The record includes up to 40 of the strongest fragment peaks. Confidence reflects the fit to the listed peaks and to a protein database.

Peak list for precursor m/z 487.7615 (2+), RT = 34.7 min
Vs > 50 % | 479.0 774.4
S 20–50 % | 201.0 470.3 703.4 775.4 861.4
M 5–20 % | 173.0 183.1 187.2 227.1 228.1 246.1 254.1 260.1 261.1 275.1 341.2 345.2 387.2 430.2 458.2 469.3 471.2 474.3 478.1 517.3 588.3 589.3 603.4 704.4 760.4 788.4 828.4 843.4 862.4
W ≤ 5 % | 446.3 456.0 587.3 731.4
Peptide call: ISADAAEAVK (high, 99%)
Theoretical neutral mass: 973.5080 Da; Precursor mass error: +0.4 ppm; Explained intensity: 71%; Cleavages seen: 8 of 9; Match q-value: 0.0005; Observed mass: 973.508 Da; Order not fixed by the main ion series: E7-A8
What each peak is: a2 = 173.0; b2-18 = 183.1; b2 = 201.0; y2 = 246.1; b3-18 = 254.1; b4 = 387.2; a5 = 430.2; y4 = 446.3; b5 = 458.2; precursor-18^2+ = 479.0; y5 = 517.3; y6 = 588.3; y6 13C = 589.3; y7 = 703.4; y7 13C = 704.4; y8 = 774.4; y8 13C = 775.4; b9 = 828.4; y9-18 = 843.4; y9 = 861.4; y9 13C = 862.4

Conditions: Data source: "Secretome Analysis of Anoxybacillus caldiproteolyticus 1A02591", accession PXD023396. Species of origin: Thermaerobacillus caldiproteolyticus. Conditions of this sample: strain: 1A02591; material: culture supernatant (secretome); medium: casein medium (0.3% casein, 0.2% yeast extract, artificial seawater, pH 7.5); time: 12 h growth at 55°C; extract: TCA/acetone precipitated proteins, trypsin digest; genome: JAEILW000000000. Cleaved with trypsin. Precursors were fragmented using CID; instrument: LTQ Orbitrap Elite. The fragment scans are low resolution (about ±0.5 m/z).